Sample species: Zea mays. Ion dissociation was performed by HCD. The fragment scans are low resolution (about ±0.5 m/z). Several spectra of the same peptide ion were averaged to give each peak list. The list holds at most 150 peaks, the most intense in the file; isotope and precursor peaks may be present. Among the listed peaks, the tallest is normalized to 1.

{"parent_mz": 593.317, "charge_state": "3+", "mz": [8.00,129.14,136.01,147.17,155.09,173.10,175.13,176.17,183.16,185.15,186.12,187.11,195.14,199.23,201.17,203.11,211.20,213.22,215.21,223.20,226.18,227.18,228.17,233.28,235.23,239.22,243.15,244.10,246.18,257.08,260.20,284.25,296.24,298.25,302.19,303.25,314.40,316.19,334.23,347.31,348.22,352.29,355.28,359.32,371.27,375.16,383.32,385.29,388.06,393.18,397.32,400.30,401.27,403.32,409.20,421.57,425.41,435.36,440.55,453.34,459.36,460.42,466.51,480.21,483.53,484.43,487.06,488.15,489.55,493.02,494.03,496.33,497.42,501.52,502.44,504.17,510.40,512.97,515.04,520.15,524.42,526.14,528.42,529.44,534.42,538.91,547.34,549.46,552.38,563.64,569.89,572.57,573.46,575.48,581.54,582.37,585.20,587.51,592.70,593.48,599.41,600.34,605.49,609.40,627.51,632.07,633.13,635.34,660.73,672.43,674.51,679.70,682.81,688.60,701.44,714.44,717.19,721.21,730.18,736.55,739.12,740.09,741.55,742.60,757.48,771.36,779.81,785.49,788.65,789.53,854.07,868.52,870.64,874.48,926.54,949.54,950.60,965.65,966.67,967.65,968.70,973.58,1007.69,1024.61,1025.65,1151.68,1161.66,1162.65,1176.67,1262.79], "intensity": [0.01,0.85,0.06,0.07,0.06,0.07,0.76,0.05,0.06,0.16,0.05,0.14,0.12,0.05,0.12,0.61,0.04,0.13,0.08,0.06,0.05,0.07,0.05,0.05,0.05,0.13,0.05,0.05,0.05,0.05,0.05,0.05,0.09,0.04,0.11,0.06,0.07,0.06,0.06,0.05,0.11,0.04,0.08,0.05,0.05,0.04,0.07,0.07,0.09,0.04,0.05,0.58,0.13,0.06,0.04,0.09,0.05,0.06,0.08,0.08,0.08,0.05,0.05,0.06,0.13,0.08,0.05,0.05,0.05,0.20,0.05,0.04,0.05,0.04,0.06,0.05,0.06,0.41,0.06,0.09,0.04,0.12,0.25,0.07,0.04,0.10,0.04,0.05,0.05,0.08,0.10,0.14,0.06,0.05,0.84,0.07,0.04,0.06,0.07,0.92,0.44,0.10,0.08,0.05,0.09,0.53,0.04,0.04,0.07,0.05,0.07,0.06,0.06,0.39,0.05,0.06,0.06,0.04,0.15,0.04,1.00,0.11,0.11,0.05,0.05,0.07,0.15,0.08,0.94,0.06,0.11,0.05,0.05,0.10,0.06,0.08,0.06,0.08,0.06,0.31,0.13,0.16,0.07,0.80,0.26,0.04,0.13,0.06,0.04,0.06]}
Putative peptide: AMVTLTHGPENVKPQR - firm, 99%
PTMs: none
Formula: C76H128N24O23S
Matched intensity: 55%
Backbone bonds with an ion: 13 of 15
Peak annotations:
739.12: y13²⁺
788.65: y14²⁺
581.54: y10²⁺
1024.61: y9
175.13: y1
203.11: b2
400.30: y3
632.07: y11²⁺
599.41: b6-H2O
512.97: y9²⁺
688.60: y12²⁺
967.65: y8
1025.65: y9 M+1
528.42: y4
493.02: y13³⁺ or b14³⁺
185.15: b2-H2O
572.57: y10-H2O²⁺
968.70: y8 M+1
401.27: y3 M+1
1161.66: y10
526.14: y14³⁺
854.07: y15²⁺
302.19: b3
741.55: y6
600.34: b6-H2O M+1
569.89: y15³⁺
388.06: y10³⁺
627.51: y5
421.57: y11³⁺
459.36: y12³⁺
949.54: y8-H2O
529.44: y4 M+1
385.29: b4-H2O
403.32: b4
1262.79: y11
1162.65: y10 M+1
609.40: y5-H2O
284.25: b3-H2O
742.60: y6 M+1
1151.68: b11